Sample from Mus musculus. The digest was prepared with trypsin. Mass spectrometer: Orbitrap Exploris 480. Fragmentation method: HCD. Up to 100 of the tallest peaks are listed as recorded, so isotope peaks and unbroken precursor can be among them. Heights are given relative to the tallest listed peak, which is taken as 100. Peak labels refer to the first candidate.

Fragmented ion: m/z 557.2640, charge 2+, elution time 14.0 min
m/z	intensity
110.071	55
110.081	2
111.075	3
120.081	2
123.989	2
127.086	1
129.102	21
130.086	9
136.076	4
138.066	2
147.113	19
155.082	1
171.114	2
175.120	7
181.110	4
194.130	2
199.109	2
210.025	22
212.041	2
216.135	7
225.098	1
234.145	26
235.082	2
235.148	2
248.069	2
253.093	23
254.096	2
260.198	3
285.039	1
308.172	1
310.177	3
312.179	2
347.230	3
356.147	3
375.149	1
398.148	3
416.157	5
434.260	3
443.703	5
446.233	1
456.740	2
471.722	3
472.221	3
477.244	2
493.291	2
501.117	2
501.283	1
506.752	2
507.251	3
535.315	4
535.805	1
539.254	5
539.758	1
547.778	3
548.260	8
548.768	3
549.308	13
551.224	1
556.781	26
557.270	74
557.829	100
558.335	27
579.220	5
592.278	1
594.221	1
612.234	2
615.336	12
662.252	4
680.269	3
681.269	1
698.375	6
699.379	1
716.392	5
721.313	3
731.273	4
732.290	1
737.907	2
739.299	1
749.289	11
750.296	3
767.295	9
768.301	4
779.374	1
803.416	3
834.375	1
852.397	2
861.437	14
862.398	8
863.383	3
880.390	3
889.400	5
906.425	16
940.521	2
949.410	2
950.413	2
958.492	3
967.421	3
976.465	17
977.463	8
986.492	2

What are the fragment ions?
147.113 [y_1 +K] | 234.145 [y_2 +S] | 347.230 [y_3 +I] | 434.260 [y_4 +S] | 535.315 [y_5 +T] | 698.375 [y_6 +Y] | 861.437 [y_7 +Y] | 976.465 [y_8 +N[Deamidated]] | 253.093 [b_2 +HN[Deamidated]] | 416.157 [b_3 +Y] | 579.220 [b_4 +Y] | 680.269 [b_5 +T] | 767.295 [b_6 +S] | 880.390 [b_7 +I] | 967.421 [b_8 +S] | 129.102 [y_1-H2O] | 130.086 [y_1-NH3] | 216.135 [y_2-H2O] | 235.082 [b_2-H2O] | 398.148 [b_3-H2O] | 662.252 [b_5-H2O] | 749.289 [b_6-H2O] | 375.149 [b_6-H2O++] | 949.410 [b_8-H2O] | 225.098 [a_2] | 551.224 [a_4] | 852.397 [a_7] | 548.260 [precursor-H2O++] | 110.071 [Imm-H] | 136.076 [Imm-Y] | 111.075 [Imm-H 13C] | 235.148 [y_2 13C] | 254.096 [b_2 13C] | 681.269 [b_5 13C] | 699.379 [y_6 13C] | 750.296 [b_6-H2O 13C] | 768.301 [b_6 13C] | 950.413 [b_8-H2O 13C] | 977.463 [y_8 13C]

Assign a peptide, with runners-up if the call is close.
HN[Deamidated]YYTSISK
Estimated confidence: near certain, 99%

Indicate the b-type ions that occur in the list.
b2, b3, b4, b5, b6, b7 and b8.

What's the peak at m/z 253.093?
m/z 253.093 is b_2: the first 2 residues (HN), charge 1+.

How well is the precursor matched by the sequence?
The error is -0.4 ppm, given a calculated m/z of 557.2642.